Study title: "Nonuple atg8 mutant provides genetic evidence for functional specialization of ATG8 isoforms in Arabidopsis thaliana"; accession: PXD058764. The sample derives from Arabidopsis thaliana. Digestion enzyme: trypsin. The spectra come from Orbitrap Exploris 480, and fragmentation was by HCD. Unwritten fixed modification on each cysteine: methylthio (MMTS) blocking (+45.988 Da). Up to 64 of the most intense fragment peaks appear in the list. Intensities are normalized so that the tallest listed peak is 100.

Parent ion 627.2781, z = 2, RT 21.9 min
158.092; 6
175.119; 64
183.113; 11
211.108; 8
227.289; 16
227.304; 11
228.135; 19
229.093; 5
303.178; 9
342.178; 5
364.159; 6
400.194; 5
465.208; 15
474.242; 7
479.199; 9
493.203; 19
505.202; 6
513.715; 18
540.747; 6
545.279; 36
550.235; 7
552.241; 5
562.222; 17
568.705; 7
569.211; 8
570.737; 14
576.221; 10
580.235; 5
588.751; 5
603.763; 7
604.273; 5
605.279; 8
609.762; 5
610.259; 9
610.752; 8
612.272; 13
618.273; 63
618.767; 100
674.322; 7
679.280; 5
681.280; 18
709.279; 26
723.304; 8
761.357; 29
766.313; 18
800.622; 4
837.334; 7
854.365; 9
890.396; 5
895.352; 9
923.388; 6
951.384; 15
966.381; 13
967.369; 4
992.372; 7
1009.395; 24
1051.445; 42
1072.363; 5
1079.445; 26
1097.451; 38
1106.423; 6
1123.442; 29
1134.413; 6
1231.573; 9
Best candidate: LNNESEAGNQR with a sodium ion in place of a proton (+21.982 Da); the site is not settled - good
Identified fragments:
158.092; 6 = y(1)-NH3+
175.119; 64 = y(1)+
183.113; 11 = none
211.108; 8 = b(2)-NH3+
227.289; 16 = none
227.304; 11 = none
228.135; 19 = b(2)+
229.093; 5 = internal NN
303.178; 9 = y(2)+
342.178; 5 = b(3)+
364.159; 6 = none
400.194; 5 = y(3)-NH3+
465.208; 15 = a(4)+
474.242; 7 = y(4)+
479.199; 9 = none
493.203; 19 = b(4)+
505.202; 6 = y(9)-NH3++
513.715; 18 = y(9)++
540.747; 6 = none
545.279; 36 = y(5)+
550.235; 7 = none
552.241; 5 = a(5)+
562.222; 17 = b(5)-H2O+
568.705; 7 = none
569.211; 8 = none
570.737; 14 = y(10)++
576.221; 10 = none
580.235; 5 = b(5)+
588.751; 5 = none
603.763; 7 = none
604.273; 5 = none
605.279; 8 = none
609.762; 5 = none
610.259; 9 = none
610.752; 8 = none
612.272; 13 = none
618.273; 63 = precursor-H2O++
618.767; 100 = precursor-NH3++
674.322; 7 = y(6)+
679.280; 5 = none
681.280; 18 = a(6)+
709.279; 26 = b(6)+
723.304; 8 = none
761.357; 29 = y(7)+
766.313; 18 = none
800.622; 4 = none
837.334; 7 = b(8)+
854.365; 9 = none
890.396; 5 = none
895.352; 9 = y(8)-NH3+
923.388; 6 = a(9)+
951.384; 15 = b(9)+
966.381; 13 = none
967.369; 4 = none
992.372; 7 = none
1009.395; 24 = y(9)-NH3+
1051.445; 42 = a(10)+
1072.363; 5 = none
1079.445; 26 = b(10)+
1097.451; 38 = none
1106.423; 6 = none
1123.442; 29 = y(10)-NH3+
1134.413; 6 = none
1231.573; 9 = none